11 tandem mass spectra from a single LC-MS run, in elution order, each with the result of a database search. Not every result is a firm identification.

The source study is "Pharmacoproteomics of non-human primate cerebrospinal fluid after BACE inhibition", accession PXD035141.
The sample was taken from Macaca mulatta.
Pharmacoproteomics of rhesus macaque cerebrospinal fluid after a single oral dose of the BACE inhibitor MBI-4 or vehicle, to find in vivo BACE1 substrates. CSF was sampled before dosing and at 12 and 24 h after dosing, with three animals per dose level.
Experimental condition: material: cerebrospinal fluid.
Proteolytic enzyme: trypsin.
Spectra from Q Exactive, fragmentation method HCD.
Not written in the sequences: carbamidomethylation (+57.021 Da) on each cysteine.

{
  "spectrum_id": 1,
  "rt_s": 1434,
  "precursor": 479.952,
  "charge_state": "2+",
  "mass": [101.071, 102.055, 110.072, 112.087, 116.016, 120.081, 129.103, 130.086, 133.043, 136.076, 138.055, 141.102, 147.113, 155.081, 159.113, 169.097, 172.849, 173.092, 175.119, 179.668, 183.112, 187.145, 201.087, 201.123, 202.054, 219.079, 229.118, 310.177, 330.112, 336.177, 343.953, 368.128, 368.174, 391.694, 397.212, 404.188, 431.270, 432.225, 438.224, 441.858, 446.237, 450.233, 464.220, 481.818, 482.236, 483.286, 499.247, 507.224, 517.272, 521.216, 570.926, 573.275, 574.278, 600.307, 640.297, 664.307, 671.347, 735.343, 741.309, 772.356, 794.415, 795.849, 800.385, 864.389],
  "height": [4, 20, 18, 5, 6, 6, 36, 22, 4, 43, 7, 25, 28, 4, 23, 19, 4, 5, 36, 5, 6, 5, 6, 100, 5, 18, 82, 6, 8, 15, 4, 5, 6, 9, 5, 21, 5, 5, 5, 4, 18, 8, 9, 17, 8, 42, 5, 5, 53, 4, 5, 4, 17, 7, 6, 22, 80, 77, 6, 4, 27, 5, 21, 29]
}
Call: none found

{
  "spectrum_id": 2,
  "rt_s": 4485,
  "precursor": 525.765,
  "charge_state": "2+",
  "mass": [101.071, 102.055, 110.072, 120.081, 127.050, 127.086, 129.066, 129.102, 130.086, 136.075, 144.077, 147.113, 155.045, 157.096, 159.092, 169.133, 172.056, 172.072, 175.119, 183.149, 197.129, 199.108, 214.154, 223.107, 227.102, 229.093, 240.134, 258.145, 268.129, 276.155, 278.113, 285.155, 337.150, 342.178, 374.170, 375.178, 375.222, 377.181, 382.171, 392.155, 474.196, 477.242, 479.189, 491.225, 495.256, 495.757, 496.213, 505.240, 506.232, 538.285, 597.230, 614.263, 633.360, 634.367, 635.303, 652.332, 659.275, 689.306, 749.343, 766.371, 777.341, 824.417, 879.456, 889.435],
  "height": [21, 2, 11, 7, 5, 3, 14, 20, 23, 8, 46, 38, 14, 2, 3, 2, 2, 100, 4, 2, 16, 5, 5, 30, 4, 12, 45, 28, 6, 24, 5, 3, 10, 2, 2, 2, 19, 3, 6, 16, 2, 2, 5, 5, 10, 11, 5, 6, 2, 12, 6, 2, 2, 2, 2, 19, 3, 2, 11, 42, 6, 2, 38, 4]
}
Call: GNLFTDQQK
Certainty: unlikely, 25%
Fragment annotation:
- b2+, 172.07
- a2+, 144.08
- y6+, 766.37
- y7+, 879.46
- y1+, 147.11
- y2-NH3+, 258.15
- y1-NH3+, 130.09
- imm. Q, 101.07
- y1-H2O+, 129.10
- b2-NH3+, 155.05
- y6-NH3+, 749.34
- imm. F, 120.08
- b3-NH3+, 268.13
- b3+, 285.16
- y6-NH3++, 375.18

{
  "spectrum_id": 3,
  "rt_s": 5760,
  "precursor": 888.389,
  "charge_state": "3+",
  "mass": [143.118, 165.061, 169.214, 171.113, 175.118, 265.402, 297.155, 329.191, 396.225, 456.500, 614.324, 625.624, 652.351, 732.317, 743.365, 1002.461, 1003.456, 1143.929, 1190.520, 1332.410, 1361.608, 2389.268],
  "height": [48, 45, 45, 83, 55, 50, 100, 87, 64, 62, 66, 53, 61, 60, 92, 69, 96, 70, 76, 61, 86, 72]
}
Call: GIETPQCDQSTGQCVCVEGVEGPR
Certainty: probable, 90%
Share of listed intensity explained: 33%
Fragment annotation:
- y7+, 743.37
- y3+, 329.19
- b2+, 171.11
- y9+, 1002.46
- y6+, 614.32
- y1+, 175.12
- a2+, 143.12

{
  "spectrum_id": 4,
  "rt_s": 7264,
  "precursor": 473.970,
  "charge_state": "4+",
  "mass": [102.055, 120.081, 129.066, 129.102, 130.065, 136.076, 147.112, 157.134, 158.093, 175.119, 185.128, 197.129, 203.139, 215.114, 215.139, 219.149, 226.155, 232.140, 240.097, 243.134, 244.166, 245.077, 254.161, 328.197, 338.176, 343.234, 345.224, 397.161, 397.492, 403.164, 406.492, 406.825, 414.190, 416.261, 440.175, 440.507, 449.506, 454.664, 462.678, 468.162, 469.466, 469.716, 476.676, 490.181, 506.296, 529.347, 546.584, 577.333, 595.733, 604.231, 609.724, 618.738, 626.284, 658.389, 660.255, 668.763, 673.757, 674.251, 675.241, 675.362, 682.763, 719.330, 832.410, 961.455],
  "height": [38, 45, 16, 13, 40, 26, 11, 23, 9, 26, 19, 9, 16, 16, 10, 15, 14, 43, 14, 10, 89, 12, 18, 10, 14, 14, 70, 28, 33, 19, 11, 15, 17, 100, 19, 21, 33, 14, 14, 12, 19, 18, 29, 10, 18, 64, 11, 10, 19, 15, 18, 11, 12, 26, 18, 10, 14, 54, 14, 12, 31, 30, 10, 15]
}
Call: no peptide assigned
Several fragments fit a peptide of similar m/z: RPCFSALELDEAYVPK (4+), giving y1+ 147.11, y2+ 244.17, b2+ 254.16, y3+ 343.23, b3+ 414.19, y4+ 506.30, y5+ 577.33, b6+ 719.33, b7+ 832.41, b8+ 961.46

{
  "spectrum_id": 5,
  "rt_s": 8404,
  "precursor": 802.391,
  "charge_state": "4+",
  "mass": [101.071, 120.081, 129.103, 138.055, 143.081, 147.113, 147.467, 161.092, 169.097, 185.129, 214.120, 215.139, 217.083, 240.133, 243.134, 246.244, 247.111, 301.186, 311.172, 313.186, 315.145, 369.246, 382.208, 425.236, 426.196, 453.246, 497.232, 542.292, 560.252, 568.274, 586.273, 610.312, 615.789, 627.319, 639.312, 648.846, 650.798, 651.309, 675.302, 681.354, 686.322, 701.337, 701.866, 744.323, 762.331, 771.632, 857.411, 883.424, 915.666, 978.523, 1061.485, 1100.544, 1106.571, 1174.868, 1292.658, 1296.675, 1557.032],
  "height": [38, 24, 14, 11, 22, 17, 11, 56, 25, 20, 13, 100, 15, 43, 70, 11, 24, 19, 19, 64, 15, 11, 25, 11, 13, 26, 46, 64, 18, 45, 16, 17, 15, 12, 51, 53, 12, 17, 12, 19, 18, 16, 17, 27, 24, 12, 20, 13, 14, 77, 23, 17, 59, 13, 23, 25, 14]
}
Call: no confident match

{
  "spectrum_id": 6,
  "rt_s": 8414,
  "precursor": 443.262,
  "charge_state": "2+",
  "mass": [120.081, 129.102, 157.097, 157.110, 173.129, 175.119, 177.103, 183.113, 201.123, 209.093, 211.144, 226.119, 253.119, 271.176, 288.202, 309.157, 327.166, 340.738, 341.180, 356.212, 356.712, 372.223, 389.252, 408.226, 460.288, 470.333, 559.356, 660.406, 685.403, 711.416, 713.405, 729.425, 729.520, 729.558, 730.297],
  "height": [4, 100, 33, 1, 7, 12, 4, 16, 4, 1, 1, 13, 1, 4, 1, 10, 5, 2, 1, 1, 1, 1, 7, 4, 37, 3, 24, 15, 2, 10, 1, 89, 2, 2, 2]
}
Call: QPTK[+42.0106]TLR
Certainty: probable, 95%
Share of listed intensity explained: 23%
Protein: Uncharacterized protein (A0A5F7ZXD7)
Fragment annotation:
- y4+, 559.36
- y5+, 660.41
- b2+, 226.12
- y1+, 175.12
- b3-H2O+, 309.16
- y3+, 389.25
- b3+, 327.17
- y2-NH3+, 271.18
- b2-NH3+, 209.09
- y1-H2O+, 157.11
- y2+, 288.20
- y3-NH3+, 372.22

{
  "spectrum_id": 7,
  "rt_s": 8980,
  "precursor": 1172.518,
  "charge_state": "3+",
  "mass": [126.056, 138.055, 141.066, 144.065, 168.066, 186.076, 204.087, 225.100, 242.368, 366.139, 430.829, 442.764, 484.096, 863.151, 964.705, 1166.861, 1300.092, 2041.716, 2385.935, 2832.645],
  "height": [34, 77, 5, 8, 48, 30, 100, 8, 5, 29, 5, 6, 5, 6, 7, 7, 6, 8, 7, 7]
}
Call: none found

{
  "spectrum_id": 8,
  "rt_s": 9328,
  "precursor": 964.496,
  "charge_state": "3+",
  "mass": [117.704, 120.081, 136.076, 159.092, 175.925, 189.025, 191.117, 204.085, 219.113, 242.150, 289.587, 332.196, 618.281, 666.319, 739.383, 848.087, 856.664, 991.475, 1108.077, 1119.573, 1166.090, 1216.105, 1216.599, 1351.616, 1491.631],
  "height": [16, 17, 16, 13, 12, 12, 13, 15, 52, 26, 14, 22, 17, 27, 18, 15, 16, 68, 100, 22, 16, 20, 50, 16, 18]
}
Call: not identified

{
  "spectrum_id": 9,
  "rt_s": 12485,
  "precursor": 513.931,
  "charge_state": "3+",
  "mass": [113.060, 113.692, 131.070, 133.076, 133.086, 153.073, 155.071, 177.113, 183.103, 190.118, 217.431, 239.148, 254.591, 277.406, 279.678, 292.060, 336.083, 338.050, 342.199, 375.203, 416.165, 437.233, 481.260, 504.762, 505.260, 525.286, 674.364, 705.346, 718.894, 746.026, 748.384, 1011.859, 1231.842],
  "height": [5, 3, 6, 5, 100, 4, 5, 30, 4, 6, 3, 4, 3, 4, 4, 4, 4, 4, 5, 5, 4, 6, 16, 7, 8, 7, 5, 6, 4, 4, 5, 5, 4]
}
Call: no confident match

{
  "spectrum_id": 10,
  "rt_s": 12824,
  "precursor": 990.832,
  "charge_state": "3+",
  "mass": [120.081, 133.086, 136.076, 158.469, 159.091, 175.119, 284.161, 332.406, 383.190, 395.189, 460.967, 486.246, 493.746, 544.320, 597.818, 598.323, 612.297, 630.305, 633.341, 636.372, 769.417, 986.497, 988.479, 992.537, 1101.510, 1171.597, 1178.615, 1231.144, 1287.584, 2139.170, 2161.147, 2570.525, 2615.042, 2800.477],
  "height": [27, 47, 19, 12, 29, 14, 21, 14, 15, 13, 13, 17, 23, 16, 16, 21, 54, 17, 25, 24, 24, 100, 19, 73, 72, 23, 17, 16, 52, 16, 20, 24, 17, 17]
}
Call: TSLAEGAPPGTLVAIFSAWDPDTEQLQR
Certainty: possible, 60%
Fragment annotation:
- y8+, 986.50
- y9+, 1101.51
- b7-H2O+, 612.30
- y10+, 1287.58
- imm. W, 159.09
- imm. F, 120.08
- y8++, 493.75
- b3-H2O+, 284.16
- b7+, 630.31
- y4+, 544.32
- y1+, 175.12

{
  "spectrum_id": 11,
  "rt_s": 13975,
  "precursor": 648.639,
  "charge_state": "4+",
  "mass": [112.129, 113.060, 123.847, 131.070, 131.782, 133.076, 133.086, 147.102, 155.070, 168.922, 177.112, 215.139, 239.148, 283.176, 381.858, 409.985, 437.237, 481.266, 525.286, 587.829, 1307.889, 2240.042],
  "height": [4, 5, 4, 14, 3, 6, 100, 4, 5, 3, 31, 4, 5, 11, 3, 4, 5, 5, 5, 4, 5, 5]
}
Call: unknown